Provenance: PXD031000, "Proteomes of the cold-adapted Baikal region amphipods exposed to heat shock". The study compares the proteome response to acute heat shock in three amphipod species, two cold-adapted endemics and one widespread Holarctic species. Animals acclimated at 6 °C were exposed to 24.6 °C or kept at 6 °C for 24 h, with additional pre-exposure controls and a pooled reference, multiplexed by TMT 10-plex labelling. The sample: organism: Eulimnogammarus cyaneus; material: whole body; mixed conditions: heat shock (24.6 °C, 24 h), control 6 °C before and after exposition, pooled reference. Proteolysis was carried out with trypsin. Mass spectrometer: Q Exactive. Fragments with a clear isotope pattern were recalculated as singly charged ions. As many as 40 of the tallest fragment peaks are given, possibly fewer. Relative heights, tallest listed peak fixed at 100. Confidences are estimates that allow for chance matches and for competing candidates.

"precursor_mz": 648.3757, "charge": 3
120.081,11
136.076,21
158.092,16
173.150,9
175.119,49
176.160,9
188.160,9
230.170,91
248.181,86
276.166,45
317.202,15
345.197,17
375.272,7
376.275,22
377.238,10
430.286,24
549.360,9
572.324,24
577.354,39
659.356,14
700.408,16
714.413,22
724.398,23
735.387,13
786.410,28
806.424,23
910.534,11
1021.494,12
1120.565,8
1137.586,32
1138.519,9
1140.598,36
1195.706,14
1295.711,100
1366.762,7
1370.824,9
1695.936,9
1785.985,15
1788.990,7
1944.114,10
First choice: [+229.1629]-LEELTVSELRQQLR
ID confidence: uncertain
Interpreted peaks: y1 +R = 175.119, y5 = 700.408, b4 = 714.413, y1-NH3 = 158.092, intact tag = 230.170